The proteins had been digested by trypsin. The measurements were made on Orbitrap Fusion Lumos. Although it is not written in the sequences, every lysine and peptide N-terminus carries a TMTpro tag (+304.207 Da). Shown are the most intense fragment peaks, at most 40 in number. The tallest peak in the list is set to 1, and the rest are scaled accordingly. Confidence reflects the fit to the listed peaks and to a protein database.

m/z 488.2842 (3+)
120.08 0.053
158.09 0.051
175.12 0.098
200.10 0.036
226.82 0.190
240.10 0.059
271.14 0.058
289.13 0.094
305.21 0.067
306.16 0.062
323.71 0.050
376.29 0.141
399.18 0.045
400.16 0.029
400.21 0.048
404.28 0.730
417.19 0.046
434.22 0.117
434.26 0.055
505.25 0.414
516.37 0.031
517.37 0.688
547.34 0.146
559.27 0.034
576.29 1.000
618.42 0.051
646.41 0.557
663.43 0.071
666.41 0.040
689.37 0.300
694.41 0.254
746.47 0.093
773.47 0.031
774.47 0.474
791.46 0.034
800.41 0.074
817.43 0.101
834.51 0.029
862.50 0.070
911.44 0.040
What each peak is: y1 +R (175.12), y2 +M (306.16), y3 +Q (434.22), y4 +A (505.25), y5 +A (576.29), y6 +I (689.37), y7 +Q (817.43), b1 +V (404.28), b2 +L (517.37), b3 +E (646.41), b4 +Q (774.47), y1-NH3 (158.09), y2-NH3 (289.13), y3-NH3 (417.19), y5-NH3 (559.27), y7-NH3 (800.41), a1 (376.29), a3 (618.42), a4 (746.47), internal-AQ (200.10), internal-AAQ (271.14), cleaved tag (305.21)
Interpretation: VLEQIAAQMR - 0.99
Mods: only the fixed ones
Chemical formula: C57[13C]7H112N16[15N]2O18S
Share of listed intensity explained: 81%
Backbone bonds with an ion: 9 of 9
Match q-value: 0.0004
Precursor neutral mass: 1461.831 Da
Residues the ladder does not order: none